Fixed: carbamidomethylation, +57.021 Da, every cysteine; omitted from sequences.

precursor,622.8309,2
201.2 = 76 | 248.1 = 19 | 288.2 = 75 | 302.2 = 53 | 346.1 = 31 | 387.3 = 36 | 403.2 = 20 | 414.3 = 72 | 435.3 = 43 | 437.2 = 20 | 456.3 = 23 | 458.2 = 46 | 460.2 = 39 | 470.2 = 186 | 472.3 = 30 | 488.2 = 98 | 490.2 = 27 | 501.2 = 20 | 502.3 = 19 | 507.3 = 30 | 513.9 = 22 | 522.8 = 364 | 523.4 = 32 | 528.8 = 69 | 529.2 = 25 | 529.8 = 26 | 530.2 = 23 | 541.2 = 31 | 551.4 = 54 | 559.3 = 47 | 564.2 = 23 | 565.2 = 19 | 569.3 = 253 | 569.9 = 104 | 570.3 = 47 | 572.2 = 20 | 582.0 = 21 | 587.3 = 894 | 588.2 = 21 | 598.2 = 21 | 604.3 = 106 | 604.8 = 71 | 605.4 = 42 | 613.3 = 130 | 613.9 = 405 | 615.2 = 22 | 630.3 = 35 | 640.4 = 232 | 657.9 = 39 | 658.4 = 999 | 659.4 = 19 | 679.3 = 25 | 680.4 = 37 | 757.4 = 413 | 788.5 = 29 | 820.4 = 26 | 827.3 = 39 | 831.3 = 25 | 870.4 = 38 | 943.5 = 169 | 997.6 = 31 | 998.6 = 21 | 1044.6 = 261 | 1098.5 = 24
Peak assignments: 201.2 is b2, 248.1 is y2, 302.2 is b3, 460.2 is a4, 470.2 is b4-H2O, 488.2 is b4, 490.2 is y5, 522.8 is y10²⁺, 559.3 is a5, 569.3 is b5-H2O or y6-H2O, 587.3 is y6 or b5, 613.9 is precursor-H2O²⁺, 640.4 is b6-H2O or y7-H2O, 658.4 is y7, 659.4 is y7+i, 757.4 is y8, 943.5 is y9, 997.6 is b10, 998.6 is b10+i, 1044.6 is y10, 1098.5 is b11
First choice: TVTWVAPGGQTK
Conf.: 0.99
PTMs: none; Chemical formula: C56H89N15O17; Calculated mass: 1243.6561 Da; Precursor mass error: -7.1 ppm; Share of listed intensity explained: 73%; Bonds covered: 7 of 11; From protein: 2Fe-2S ferredoxin-type domain-containing protein (AB1Y20_023564, A0AB34JHF9); Location: 68-79; Order not shown by the fragments: T1-V2, A6-P7, G8-Q10

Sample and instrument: Sample organism: Prymnesium parvum. Proteins were cut into peptides with trypsin. The mass spectrometer used was Orbitrap Fusion, with CID as the fragmentation method. Expect fragment mass errors of up to 0.5 m/z.